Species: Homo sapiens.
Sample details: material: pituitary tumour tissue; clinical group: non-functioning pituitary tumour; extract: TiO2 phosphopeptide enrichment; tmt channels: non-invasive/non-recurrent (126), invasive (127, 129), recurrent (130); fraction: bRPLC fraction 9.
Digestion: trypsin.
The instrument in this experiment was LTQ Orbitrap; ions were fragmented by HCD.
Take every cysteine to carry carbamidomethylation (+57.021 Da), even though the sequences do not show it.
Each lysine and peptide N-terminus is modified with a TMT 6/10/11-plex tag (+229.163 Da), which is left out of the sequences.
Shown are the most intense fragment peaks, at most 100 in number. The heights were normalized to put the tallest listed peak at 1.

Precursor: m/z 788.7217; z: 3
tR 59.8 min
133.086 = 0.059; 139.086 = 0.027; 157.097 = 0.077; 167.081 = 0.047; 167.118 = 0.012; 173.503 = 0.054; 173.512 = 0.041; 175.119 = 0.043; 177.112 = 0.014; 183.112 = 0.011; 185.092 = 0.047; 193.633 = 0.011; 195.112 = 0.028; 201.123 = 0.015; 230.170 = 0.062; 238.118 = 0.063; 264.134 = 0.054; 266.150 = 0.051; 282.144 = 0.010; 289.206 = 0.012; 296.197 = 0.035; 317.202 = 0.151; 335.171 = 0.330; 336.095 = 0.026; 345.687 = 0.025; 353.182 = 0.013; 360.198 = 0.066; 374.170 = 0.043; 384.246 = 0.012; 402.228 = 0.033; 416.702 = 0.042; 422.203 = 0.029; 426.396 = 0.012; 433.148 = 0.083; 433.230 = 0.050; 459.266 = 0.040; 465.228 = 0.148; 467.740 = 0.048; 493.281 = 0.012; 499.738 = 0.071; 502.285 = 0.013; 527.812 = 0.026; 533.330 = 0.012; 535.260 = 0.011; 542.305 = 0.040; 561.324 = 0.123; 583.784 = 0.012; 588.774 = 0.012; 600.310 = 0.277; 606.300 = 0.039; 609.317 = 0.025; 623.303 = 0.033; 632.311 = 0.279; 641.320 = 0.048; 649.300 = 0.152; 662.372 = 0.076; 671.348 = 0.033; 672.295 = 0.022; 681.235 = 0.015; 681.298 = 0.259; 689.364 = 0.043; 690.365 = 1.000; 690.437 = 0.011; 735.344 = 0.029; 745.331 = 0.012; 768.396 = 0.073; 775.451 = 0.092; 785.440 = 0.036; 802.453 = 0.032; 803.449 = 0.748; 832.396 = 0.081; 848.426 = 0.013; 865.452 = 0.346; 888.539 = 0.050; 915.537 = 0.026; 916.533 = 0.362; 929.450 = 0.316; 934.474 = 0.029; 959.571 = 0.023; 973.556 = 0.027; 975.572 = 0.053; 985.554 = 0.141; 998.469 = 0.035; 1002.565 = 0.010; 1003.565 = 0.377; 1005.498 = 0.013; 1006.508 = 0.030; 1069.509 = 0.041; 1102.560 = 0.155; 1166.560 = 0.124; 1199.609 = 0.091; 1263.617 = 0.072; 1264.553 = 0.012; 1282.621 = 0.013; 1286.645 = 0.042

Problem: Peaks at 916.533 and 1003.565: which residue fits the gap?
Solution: gap=87.032; residue=serine (S); residue mass=87.032

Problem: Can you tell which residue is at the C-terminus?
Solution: That is arginine (R).

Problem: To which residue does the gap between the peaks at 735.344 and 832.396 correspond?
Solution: Gap of 97.052 observed, consistent with residue mass 97.053 for proline (P).

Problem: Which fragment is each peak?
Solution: 175.119 y1 +R, 360.198 y3 +GQ, 459.266 y4 +V, 606.300 y5 +M[+15.9949], 735.344 y6 +E, 832.396 y7 +P, 416.702 y7++, 929.450 y8 +P, 465.228 y8++, 681.298 y12++, 317.202 b1 +S, 561.324 b3 +PF, 690.365 b4 +E, 803.449 b5 +I, 916.533 b6 +I, 1003.565 b7 +S, 542.305 y5-CH4SO, 671.348 y6-CH4SO, 768.396 y7-CH4SO, 865.452 y8-CH4SO, 433.230 y8-CH4SO++, 998.469 y9-H3PO4, 499.738 y9-H3PO4++, 1069.509 y10-H3PO4, 535.260 y10-H3PO4++, 1166.560 y11-H3PO4, 583.784 y11-H3PO4++, 1263.617 y12-H3PO4, 632.311 y12-H3PO4++, 649.300 y12-CH4SO++, 672.295 y12-H2O++, 785.440 b5-H2O, 985.554 b7-H2O, 289.206 a1, 533.330 a3, 662.372 a4, 775.451 a5, 888.539 a6, 975.572 a7, 157.097 internal-VG, 167.081 internal-SP-H2O, 167.118 internal-PP-CO, 183.112 internal-IS-H2O, 185.092 internal-SP, 195.112 internal-PP, 201.123 internal-IS, 264.134 internal-SPP-H2O, 266.150 internal-PPA, 282.144 internal-SPP, 336.095 internal-PAS[+79.9663], 353.182 internal-SPPA, 374.170 internal-PFE, 433.148 internal-PPAS[+79.9663], 230.170 tag ion

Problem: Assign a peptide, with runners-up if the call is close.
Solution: SPFEIISPPAS[+79.9663]PPEM[+15.9949]VGQR (near certain)

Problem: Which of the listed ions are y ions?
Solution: y1, y3, y4, y5, y6, y7, y8 and y12.

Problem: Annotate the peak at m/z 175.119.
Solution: The peak at m/z 175.119 is the ion y1, which here means the last residue (R), charge 1+.